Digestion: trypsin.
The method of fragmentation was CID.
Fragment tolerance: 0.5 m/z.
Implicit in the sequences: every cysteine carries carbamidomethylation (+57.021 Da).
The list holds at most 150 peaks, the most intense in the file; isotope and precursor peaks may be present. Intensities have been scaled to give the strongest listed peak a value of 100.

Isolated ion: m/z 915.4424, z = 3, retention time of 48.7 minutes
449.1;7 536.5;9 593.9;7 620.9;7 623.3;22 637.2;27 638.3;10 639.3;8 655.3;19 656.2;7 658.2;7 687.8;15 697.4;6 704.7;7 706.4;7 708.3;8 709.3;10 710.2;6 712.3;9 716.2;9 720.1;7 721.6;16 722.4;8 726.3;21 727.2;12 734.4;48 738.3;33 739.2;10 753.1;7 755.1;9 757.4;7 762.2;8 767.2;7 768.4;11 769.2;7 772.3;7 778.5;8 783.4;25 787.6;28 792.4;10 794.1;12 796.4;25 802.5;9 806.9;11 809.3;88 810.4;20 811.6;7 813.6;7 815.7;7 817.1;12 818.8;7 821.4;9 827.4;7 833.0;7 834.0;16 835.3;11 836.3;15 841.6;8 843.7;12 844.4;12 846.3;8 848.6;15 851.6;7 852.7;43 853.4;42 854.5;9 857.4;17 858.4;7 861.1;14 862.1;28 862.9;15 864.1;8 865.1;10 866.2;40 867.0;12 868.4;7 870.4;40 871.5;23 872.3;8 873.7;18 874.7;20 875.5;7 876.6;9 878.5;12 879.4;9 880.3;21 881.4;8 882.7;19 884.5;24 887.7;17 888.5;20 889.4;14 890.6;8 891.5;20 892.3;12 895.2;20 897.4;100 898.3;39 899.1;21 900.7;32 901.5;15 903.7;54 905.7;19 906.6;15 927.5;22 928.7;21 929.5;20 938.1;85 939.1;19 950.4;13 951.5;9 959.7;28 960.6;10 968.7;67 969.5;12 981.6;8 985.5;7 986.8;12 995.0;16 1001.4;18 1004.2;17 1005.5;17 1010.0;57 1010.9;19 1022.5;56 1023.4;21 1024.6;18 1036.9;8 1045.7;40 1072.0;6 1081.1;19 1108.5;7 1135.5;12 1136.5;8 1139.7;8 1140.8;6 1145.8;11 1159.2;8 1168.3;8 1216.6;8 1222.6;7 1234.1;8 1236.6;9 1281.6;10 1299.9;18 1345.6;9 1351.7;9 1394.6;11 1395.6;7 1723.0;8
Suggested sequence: ALAAQEAAGSGPPTQGTTINVADSSGNMK (99%)
Precursor mass error: -1.1 ppm
Backbone bonds with an ion: 18 of 28
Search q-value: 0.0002
Precursor neutral mass: 2743.305 Da
Fragment annotation: 449.1 (y(4)) | 623.3 (y(6)) | 655.3 (b(7)) | 656.2 (b(7) M+1) | 708.3 (b(8)-H2O) | 726.3 (b(8)) | 727.2 (b(8) M+1) | 738.3 (y(7)) | 739.2 (y(7) M+1) | 755.1 (b(17)++) | 783.4 (b(9)) | 809.3 (y(8)) | 810.4 (y(8) M+1) | 853.4 (b(10)-NH3 or b(19)-H2O++) | 861.1 (y(17)++) | 862.1 (b(19)++) | 870.4 (b(10)) | 871.5 (b(10) M+1) | 927.5 (b(11)) | 938.1 (y(19)++) | 959.7 (b(21)-H2O++) | 968.7 (b(21)++) | 981.6 (y(20)++) | 1004.2 (b(22)++) | 1005.5 (y(10)-NH3) | 1010.0 (y(21)++) | 1022.5 (y(10)) | 1023.4 (y(10) M+1) | 1045.7 (y(22)++) | 1072.0 (y(23)-H2O++) | 1081.1 (y(23)++) | 1135.5 (y(11)) | 1136.5 (y(11) M+1) | 1139.7 (b(25)-H2O++) | 1145.8 (y(24)++) | 1222.6 (b(14)) | 1234.1 (b(27)++) | 1236.6 (y(12)) | 1394.6 (y(14)) | 1395.6 (y(14) M+1) | 1723.0 (b(19))